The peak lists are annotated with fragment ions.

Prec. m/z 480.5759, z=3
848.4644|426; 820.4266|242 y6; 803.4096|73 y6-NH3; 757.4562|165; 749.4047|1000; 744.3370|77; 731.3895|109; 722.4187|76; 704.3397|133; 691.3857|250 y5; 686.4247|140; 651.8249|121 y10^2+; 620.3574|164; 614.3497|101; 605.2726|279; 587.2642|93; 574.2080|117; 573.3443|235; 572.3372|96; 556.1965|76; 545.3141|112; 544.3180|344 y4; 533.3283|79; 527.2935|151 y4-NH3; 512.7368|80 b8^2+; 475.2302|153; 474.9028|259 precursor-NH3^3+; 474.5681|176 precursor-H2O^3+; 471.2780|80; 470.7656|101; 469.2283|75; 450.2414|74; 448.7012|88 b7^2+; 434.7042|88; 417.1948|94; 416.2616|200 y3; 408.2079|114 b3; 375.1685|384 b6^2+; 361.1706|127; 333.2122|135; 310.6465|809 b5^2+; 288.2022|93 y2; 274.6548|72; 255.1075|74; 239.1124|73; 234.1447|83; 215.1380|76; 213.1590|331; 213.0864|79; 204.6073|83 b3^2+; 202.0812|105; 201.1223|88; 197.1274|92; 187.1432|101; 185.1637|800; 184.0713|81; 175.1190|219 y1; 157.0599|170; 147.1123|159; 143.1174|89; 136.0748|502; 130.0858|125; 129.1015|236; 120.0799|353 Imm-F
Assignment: HRNPDEFQQLR
Confidence: near certain, 99%
Alternative assignments: none close
Modified residues: none
Error: -0.5 ppm
Intensity explained: 34%
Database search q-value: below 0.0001
Protein match: RNA interference defective protein 10 (rde-10, Q9N3S2)
Location: 124-134
Protein's organism: Caenorhabditis elegans
Residues the ladder does not order: R2-N3, P4-D5

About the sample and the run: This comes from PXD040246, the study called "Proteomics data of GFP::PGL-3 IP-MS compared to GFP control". Organism: Caenorhabditis elegans. Experimental condition: material: embryos; treatment: heat stress (26 °C); extract: GFP-Trap immunoprecipitation. The sample was digested using trypsin. Note that the data were acquired on Orbitrap Exploris 480 with HCD fragmentation.